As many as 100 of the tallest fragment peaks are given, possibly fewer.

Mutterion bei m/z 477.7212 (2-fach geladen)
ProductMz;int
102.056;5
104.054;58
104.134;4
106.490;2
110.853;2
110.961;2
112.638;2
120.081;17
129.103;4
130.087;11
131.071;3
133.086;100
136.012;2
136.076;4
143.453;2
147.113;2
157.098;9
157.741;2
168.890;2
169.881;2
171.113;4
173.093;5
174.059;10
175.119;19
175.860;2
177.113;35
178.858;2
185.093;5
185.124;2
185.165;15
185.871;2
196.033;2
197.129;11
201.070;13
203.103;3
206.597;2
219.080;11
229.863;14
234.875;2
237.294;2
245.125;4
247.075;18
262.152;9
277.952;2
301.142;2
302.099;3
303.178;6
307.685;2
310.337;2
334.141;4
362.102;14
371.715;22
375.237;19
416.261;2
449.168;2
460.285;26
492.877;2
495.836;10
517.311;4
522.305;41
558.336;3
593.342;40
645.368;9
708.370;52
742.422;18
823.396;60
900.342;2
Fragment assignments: y1 = 175.119 | y2 = 262.152 | y3 = 375.237 | y4 = 522.305 | y5 = 593.342 | y6 = 708.370 | y7 = 823.396 | b2 = 247.075 | b3 = 362.102 | y2-NH3 = 245.125 | a2 = 219.080 | internal DDA = 302.099 | internal DAF = 334.141 | internal DDAF = 449.168 | imm(M) = 104.054 | imm(F) = 120.081
Match: MDDAFISR (prob. 99%)
Modified residues: none | Molecular formula: C40H63N11O14S | Monoisotopic mass: 953.4277 Da | Mass error: +0.2 ppm | Explained intensity: 48% | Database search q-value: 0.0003 | Precursor neutral mass: 953.428 Da | Residues whose order the peaks leave open: none

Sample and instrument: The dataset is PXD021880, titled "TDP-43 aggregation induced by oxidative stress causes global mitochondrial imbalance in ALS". Sample: Mus musculus. Protein digestion was performed with trypsin. Spectra from Q Exactive HF. Peaks come from MaxQuant's processed lists, in which most multiply charged fragments are given as 1+.